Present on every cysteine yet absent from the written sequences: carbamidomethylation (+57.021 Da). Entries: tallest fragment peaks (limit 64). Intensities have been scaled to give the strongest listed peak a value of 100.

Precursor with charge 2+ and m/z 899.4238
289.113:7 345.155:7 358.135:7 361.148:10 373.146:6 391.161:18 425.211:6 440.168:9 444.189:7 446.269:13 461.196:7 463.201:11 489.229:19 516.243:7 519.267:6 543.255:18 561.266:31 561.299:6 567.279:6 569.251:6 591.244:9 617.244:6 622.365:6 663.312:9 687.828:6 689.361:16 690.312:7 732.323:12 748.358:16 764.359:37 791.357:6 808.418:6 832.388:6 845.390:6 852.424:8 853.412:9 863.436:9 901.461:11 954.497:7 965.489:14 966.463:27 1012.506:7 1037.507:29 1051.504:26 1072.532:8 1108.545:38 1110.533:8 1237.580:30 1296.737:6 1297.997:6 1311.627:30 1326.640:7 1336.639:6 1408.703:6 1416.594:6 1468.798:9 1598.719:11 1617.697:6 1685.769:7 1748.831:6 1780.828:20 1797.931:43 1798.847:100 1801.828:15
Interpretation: ENFAVEAANYQDTIGR
Estimated probability: 99%
Modifications: none; Monoisotopic mass: 1796.8329 Da; Backbone bonds with an ion: 10 of 15; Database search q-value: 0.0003; From protein: Vimentin (VIM, P08670); Protein positions: 349-364; Taxon: Homo sapiens; Peptide ends: one end was not made by the enzyme; Residues whose order the peaks leave open: E1-F3, T13-R16
Peak assignments: 446.269 y4, 561.299 y5, 689.361 y6, 852.424 y7, 966.463 y8, 1037.507 y9, 1108.545 y10, 1237.580 y11, 1336.639 y12, 391.161 b3, 561.266 b5, 690.312 b6, 832.388 b8, 373.146 b3-H2O, 444.189 b4-H2O, 543.255 b5-H2O

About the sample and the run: The sample was sourced from Homo sapiens. The protease used was trypsin. Recorded on timsTOF Pro. Processing: isotope clusters collapsed and converted to charge 1; other peaks left as measured.